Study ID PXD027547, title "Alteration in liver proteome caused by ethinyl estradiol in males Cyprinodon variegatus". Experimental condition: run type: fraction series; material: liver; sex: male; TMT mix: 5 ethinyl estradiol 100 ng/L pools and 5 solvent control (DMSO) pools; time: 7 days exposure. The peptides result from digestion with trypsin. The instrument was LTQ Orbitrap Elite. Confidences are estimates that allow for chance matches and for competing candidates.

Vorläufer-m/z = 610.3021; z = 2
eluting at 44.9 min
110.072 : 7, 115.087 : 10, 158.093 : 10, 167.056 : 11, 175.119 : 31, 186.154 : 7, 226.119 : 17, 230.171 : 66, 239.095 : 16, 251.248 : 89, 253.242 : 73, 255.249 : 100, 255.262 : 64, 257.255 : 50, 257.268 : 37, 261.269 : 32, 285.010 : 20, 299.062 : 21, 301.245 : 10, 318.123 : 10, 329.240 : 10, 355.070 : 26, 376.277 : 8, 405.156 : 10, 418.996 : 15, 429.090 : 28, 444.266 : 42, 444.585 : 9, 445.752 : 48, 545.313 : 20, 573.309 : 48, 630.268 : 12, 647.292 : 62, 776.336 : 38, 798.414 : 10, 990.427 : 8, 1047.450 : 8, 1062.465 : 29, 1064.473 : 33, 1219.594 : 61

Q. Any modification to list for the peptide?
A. Yes; a TMT 6/10/11-plex tag on the N-terminus and carbamidomethylation on C7.

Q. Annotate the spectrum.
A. y1-NH3 = 158.093, y1 = 175.119, whole tag = 230.171, a1 = 301.245, y2-NH3 = 318.123, b1 = 329.240, y3-NH3 = 405.156, b2 = 444.266, a3 = 545.313, b3 = 573.309, y5-NH3 = 630.268, y5 = 647.292, y6 = 776.336, b5 = 798.414, prec = 1219.594

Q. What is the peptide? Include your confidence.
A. {"[+229.1629]-VDEPQSC[+57.0215]R": "99%"}

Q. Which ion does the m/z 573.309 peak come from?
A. The peak at m/z 573.309 belongs to b3, i.e. the first 3 residues (VDE), charge 1+.

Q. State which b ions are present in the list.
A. b1, b2, b3 and b5.

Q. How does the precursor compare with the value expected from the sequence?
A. Calculated m/z 610.3006 implies an error of +2.5 ppm.

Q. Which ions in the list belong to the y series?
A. y1, y5 and y6.